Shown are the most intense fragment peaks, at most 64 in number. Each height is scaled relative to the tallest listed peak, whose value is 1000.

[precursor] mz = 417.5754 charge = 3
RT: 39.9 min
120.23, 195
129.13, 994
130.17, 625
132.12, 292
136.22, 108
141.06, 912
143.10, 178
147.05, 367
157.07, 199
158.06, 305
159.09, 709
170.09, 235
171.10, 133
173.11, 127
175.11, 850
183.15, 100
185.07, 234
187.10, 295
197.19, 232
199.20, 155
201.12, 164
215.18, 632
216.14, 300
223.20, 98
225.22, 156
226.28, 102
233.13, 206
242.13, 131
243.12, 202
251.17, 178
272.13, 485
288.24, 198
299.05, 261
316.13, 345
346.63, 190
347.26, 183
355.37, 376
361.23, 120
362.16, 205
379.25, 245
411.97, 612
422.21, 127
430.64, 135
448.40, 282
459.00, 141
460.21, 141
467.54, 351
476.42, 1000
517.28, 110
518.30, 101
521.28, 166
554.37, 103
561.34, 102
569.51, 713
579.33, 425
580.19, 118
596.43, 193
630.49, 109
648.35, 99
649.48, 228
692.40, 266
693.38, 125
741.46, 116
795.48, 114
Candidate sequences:
#1 LWEILGAHRR [0.99]
Formula: C57H91N19O13 | Calculated mass: 1249.7044 Da | Matched intensity: 27% | Bonds covered: 5 of 9 | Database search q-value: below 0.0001 | Taxon: Mycolicibacterium smegmatis
Assigned peaks: 476.42 [y8²⁺], 175.11 [y1], 569.51 [y9²⁺], 159.09 [imm. W], 272.13 [a2], 355.37 [y6²⁺], 299.05 [y5²⁺], 596.43 [y5], 521.28 [y4-H2O]

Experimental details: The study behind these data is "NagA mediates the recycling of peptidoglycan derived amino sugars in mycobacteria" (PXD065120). This one is from Mycolicibacterium smegmatis. Conditions of this sample: material: whole cells; medium: Middlebrook 7H9; time: mid-exponential phase (OD600 0.8); genotype: wild type. Digestion: trypsin. Measurements were performed with Orbitrap Fusion as the instrument. Fragment tolerance: 0.5 m/z.